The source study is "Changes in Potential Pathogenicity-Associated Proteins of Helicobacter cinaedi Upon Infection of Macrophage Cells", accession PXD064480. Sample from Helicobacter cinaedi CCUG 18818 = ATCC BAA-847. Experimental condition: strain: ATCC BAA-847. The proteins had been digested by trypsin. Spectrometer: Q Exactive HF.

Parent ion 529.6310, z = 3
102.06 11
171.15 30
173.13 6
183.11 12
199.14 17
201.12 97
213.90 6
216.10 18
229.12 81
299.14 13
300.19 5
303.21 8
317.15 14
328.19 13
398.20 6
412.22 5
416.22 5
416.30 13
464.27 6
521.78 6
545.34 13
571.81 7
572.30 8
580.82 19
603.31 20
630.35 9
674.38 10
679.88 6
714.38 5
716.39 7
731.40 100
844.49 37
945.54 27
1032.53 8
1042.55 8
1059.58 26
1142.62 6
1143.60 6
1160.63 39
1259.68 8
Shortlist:
1) VEVVTNTLGEEIRK [very high]
Formula: C68H119N19O24 | Precursor error: +2.3 ppm | Bonds covered: 11 of 13 | Measured neutral mass: 1585.871 Da | Stretches of unproven order: V1-E2, R13-K14
Matched peaks:
102.06 11 Imm-E
171.15 30 internal VV-CO
173.13 6 ?
183.11 12 ?
199.14 17 internal VV
201.12 97 a2
213.90 6 ?
216.10 18 internal TN
229.12 81 b2
299.14 13 internal TNT-H2O
300.19 5 a3
303.21 8 y2
317.15 14 internal TNT
328.19 13 b3
398.20 6 ?
412.22 5 ?
416.22 5 internal VTNT
416.30 13 y3
464.27 6 y8-H2O²⁺
521.78 6 y9-NH3²⁺
545.34 13 y4
571.81 7 y10-H2O²⁺
572.30 8 y10-NH3²⁺
580.82 19 y10²⁺
603.31 20 ?
630.35 9 y11²⁺
674.38 10 y5
679.88 6 y12²⁺
714.38 5 y6-NH3
716.39 7 ?
731.40 100 y6
844.49 37 y7
945.54 27 y8
1032.53 8 ?
1042.55 8 b10
1059.58 26 y9
1142.62 6 y10-H2O
1143.60 6 y10-NH3
1160.63 39 y10
1259.68 8 ?